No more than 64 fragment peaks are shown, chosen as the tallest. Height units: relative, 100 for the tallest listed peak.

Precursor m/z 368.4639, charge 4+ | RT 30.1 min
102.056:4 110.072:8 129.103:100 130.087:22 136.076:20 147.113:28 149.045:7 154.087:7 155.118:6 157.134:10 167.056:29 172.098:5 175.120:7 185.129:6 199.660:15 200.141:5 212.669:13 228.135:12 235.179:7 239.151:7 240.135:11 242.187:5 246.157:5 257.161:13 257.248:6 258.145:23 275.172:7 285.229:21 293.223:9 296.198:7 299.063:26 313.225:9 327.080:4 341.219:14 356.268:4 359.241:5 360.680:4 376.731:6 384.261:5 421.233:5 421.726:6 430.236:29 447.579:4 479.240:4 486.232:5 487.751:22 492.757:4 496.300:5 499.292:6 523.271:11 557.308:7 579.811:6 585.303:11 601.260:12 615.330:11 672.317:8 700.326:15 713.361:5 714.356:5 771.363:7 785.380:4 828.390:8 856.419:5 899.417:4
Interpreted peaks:
- 147.113: y1 +K
- 275.172: y2 +Q
- 430.236: y7(2+)
- 487.751: y8(2+) +D
- 523.271: y9(2+) +A
- 579.811: y10(2+) +L
- 615.330: y11(2+) +A
- 242.187: b2 +IK
- 313.225: b3 +A
- 129.103: y1-H2O
- 130.087: y1-NH3
- 257.161: y2-H2O
- 258.145: y2-NH3
- 421.233: y7-H2O(2+)
- 421.726: y7-NH3(2+)
- 479.240: y8-NH3(2+)
- 296.198: b3-NH3
- 285.229: a3
- 384.261: internal KALA
- 486.232: internal EREA
- 102.056: immonium E
Match: IKALADEREAVQK
Confidence in the match: 99%
Close rivals: none
Elemental formula: C63H111N19O21 | Calculated monoisotopic mass: 1469.8202 Da | Error: +4.3 ppm | Share of listed intensity explained: 48% | Bonds covered: 7 of 12 | Neutral mass: 1469.826 Da

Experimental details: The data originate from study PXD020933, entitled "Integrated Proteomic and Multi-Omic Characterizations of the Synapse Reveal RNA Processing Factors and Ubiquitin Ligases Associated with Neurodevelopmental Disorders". Species listed for the study: Homo sapiens and Mus musculus. Recorded for this sample: material: cortex; genotype: wild type; treatment: immunoprecipitation with anti-CUL3; time: adult; extract: immunoprecipitate. The peptides come from proteins digested with trypsin. Spectra were recorded on Q Exactive using HCD fragmentation.